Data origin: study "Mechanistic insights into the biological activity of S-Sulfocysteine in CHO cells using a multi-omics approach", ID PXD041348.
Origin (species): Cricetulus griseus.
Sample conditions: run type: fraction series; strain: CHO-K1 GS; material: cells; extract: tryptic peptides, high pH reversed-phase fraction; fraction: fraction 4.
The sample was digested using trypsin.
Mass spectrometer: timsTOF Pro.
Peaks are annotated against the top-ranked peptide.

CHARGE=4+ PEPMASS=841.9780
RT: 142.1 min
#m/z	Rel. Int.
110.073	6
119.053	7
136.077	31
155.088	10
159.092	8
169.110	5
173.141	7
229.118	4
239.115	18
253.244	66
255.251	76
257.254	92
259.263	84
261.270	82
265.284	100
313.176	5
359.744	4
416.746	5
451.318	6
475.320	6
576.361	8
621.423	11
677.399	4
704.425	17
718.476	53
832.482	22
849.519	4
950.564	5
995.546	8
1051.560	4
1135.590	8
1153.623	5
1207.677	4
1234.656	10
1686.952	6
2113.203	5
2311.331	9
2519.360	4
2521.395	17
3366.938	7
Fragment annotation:
y1: 451.318
y3: 621.423
y4: 718.476
y4++: 359.744
y13: 2113.203
b2: 475.320
b3: 576.361
b4: 704.425
b5: 832.482
b6: 995.546
b8: 1153.623
b8-H2O: 1135.590
b9-H2O: 1234.656
imm Y: 136.077
Best hit: (tmtpro)-VATQQYGTVFIDK(tmtpro)EN(-nh3)LTM(ox)PGLK(tmtpro) - 35%
Precursor neutral mass: 3363.883 Da